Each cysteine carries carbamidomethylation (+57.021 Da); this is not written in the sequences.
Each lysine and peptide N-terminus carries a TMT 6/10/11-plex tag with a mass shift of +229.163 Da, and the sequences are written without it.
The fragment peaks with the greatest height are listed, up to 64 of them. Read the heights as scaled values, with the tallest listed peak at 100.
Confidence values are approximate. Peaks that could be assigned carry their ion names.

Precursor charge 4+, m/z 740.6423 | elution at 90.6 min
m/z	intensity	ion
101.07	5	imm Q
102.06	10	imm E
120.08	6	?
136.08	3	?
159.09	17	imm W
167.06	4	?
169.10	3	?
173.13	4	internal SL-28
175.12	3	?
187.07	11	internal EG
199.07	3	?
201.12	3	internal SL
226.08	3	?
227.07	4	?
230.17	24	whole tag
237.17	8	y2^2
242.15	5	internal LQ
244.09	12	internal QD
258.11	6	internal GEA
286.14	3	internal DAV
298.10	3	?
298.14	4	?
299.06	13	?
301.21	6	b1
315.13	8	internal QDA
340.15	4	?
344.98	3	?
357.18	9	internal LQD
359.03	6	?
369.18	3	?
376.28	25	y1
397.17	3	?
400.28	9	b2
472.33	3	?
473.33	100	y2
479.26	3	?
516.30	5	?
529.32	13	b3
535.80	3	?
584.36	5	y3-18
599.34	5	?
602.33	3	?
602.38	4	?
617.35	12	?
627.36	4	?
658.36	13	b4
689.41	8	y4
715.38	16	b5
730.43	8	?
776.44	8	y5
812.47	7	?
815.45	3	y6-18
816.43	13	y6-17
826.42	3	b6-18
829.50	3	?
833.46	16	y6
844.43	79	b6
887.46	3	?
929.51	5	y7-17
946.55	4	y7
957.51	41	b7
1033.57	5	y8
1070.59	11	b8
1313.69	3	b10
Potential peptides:
#1 AVEEGELLQDAVGEAWSLGSSEPK 99%
Molecular formula: C124[13C]8H209N29[15N]2O45 | Precursor mass error: +5.8 ppm | Matched intensity: 80% | Backbone bonds with an ion: 16 of 23 | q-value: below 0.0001 | Protein match: Nestin (Nes, Q6P5H2) | Position in protein: 1271-1294 | Protein's organism: Mus musculus | Measured neutral mass: 2958.540 Da

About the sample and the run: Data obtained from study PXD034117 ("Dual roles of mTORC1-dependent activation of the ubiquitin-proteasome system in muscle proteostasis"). This one is from Mus musculus. The protease here was trypsin. Note that the instrument was Q Exactive HF.